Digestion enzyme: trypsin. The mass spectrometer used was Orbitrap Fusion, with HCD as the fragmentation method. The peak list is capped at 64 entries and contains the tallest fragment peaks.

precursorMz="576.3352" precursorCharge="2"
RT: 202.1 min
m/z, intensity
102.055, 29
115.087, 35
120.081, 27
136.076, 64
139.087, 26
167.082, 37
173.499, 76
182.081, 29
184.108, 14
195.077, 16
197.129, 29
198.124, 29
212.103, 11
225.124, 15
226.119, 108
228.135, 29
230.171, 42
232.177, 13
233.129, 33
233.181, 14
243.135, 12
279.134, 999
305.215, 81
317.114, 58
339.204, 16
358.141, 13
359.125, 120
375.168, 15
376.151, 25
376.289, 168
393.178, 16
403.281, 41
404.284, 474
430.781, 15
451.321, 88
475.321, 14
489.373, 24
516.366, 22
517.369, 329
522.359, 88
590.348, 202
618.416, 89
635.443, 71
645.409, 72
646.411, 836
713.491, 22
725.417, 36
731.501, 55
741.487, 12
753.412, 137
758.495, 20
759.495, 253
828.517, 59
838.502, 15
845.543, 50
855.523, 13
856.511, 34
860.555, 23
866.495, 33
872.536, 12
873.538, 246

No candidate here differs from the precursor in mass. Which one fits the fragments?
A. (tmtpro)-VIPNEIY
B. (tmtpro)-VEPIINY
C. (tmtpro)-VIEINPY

It is C, (tmtpro)-VIEINPY.

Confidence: almost certain, 99%
Interpreted peaks:
mz,ion
102.055,immonium E
136.076,immonium Y
182.081,y1
184.108,internal NP-CO
212.103,internal NP
225.124,internal IE-H2O
228.135,internal IN
243.135,internal IE
279.134,y2
305.215,cleaved tag
375.168,y3-H2O
376.151,y3-NH3
376.289,a1
393.178,y3
404.284,b1
489.373,a2
517.369,b2
618.416,a3
646.411,b3
731.501,a4
741.487,b4-H2O
759.495,b4
845.543,a5
855.523,b5-H2O
856.511,b5-NH3
873.538,b5